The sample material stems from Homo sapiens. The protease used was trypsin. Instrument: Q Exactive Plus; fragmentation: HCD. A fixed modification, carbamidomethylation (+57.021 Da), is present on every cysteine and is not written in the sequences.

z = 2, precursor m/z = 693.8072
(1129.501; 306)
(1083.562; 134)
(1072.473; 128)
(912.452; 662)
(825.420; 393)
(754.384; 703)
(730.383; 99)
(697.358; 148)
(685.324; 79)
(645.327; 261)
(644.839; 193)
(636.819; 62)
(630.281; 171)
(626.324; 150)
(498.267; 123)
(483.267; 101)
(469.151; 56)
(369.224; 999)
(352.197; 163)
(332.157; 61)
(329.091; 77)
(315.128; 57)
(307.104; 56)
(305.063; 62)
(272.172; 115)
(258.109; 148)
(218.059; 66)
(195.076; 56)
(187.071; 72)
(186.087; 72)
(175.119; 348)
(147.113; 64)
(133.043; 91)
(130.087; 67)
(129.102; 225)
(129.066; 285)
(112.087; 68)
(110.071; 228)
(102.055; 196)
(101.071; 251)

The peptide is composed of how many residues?
Length: 14 residues.

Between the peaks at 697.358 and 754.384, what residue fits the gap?
A gap of 57.026 fits glycine (G), residue mass 57.021.

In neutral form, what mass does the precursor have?
Mass (neutral) 1385.600 Da, computed as (m/z − 1.00728) × 2.

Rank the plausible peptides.
GAEGCSAGAQEPPR
Probability: 0.99
Other contenders: none

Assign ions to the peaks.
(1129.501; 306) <y11>
(1083.562; 134) <?>
(1072.473; 128) <y10>
(912.452; 662) <y9>
(825.420; 393) <y8>
(754.384; 703) <y7>
(730.383; 99) <?>
(697.358; 148) <y6>
(685.324; 79) <?>
(645.327; 261) <?>
(644.839; 193) <?>
(636.819; 62) <?>
(630.281; 171) <?>
(626.324; 150) <y5>
(498.267; 123) <y4>
(483.267; 101) <?>
(469.151; 56) <?>
(369.224; 999) <y3>
(352.197; 163) <y3-NH3>
(332.157; 61) <?>
(329.091; 77) <?>
(315.128; 57) <b4>
(307.104; 56) <?>
(305.063; 62) <?>
(272.172; 115) <y2>
(258.109; 148) <b3>
(218.059; 66) <int. GC>
(195.076; 56) <?>
(187.071; 72) <int. EG>
(186.087; 72) <?>
(175.119; 348) <y1>
(147.113; 64) <?>
(133.043; 91) <Imm-C(cam)>
(130.087; 67) <?>
(129.102; 225) <?>
(129.066; 285) <b2>
(112.087; 68) <Imm-R-NH3>
(110.071; 228) <?>
(102.055; 196) <Imm-E>
(101.071; 251) <a2>

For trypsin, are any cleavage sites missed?
There are none.

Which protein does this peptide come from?
Protein Shroom2 (SHROOM2, Q13796), residues 541 to 554.